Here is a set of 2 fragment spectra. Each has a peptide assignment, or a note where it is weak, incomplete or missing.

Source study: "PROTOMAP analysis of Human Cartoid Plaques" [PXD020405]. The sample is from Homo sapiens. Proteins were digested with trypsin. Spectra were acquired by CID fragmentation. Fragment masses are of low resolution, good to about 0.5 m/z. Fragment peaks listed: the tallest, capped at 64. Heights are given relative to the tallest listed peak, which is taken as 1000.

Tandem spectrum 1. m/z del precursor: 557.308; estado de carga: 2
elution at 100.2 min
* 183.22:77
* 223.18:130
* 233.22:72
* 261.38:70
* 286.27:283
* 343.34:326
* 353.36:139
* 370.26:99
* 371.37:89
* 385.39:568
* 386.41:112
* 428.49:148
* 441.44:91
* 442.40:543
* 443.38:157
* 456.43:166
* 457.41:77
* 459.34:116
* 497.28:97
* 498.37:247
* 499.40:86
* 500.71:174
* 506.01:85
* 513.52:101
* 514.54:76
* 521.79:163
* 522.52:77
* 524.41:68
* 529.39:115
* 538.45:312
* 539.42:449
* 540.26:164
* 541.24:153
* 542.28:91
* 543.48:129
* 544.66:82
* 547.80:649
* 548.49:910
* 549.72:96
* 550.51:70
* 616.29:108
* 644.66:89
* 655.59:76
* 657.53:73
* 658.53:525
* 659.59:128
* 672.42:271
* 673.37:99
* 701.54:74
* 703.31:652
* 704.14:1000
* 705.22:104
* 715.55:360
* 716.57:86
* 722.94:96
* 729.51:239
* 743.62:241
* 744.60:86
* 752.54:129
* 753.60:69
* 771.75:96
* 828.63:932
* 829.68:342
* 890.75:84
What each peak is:
m/z 385.39: y3 +PLR
m/z 498.37: y4 +I
m/z 658.53: y5 +C(cam)
m/z 828.63: y7 +GL
m/z 286.27: b2 +LD(cam)
m/z 343.34: b3 +G
m/z 456.43: b4 +L
m/z 616.29: b5 +C(cam)
m/z 729.51: b6 +I
m/z 701.54: a6
m/z 548.49: parent-H2O^2
m/z 499.40: y4+i
m/z 659.59: y5+i
m/z 829.68: y7+i
ID: LD(cam)GLC(cam)IPLR (leaning) or (cam)-LDGLC(cam)IPLR (doubtful)
The fragments leave the site open.
Protein: Prolow-density lipoprotein receptor-related protein 1 (LRP1, Q07954)
Location: 1071-1079

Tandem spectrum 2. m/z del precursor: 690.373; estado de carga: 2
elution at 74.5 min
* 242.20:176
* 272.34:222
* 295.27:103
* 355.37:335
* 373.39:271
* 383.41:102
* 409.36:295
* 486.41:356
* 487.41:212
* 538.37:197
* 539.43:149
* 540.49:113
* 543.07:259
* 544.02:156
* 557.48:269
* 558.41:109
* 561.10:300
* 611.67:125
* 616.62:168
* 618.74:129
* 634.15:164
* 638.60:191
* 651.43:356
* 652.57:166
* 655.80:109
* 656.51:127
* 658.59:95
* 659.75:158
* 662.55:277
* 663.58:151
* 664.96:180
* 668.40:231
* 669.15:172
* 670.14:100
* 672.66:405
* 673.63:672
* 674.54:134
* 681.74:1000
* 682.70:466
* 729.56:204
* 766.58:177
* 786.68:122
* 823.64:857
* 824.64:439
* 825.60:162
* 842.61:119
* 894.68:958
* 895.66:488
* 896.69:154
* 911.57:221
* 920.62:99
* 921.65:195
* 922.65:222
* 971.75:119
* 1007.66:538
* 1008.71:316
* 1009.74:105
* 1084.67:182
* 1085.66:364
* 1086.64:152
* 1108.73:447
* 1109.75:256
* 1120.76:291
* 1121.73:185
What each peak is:
m/z 272.34: y2 +PR
m/z 409.36: y3 +H
m/z 538.37: y4 +E
m/z 651.43: y5 +I
m/z 766.58: y6 +D
m/z 823.64: y7 +G
m/z 894.68: y8 +A
m/z 1007.66: y9 +L
m/z 1120.76: y10 +L
m/z 561.10: y10^2
m/z 611.67: y11^2 +T
m/z 373.39: b3 +(cam)-TTL
m/z 486.41: b4 +L
m/z 557.48: b5 +A
m/z 729.56: b7 +GD
m/z 842.61: b8 +I
m/z 971.75: b9 +E
m/z 1108.73: b10 +H
m/z 242.20: b2-H2O
m/z 355.37: b3-H2O
m/z 681.74: parent-H2O^2
m/z 558.41: b5+i
m/z 652.57: y5+i
m/z 824.64: y7+i
m/z 895.66: y8+i
m/z 1008.71: y9+i
m/z 1109.75: b10+i
m/z 1121.73: y10+i
ID: (cam)-TTLLAGDIEHPR (leaning)